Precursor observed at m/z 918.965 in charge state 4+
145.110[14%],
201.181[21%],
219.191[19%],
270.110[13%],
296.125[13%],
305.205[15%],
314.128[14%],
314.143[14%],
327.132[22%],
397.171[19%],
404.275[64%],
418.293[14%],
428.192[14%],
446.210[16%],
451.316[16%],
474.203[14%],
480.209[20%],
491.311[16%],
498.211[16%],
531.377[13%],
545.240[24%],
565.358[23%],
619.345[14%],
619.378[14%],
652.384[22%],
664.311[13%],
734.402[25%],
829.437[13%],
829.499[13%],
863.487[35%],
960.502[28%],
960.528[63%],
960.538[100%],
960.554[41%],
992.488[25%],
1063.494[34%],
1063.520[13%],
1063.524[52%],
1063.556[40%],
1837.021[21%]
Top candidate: [iTRAQ8plex]-VSQNGSNAPGDGFAFFIAPTDTTIPPNSGGK[iTRAQ8plex]
Certainty: 90%
Formula: C149[13C]14H250N42[15N]2O52 | Theoretical neutral mass: 3671.8681 Da | Observed mass: 3671.831 Da
Fragment annotation:
- b1+, 404.275
- y1+, 451.316
- b2+, 491.311
- y3+, 565.358
- b3+, 619.378
- y4+, 652.384
- y6+, 863.487
- y16++, 960.528
- y7+, 960.538

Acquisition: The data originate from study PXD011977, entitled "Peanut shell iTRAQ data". The origin of the sample is Arachis hypogaea. The sample: run type: fraction series; material: shell; extract: high-pH reversed-phase peptide fraction; itraq channels: mixed treatment conditions. Digested with trypsin. The instrument was TripleTOF 5600.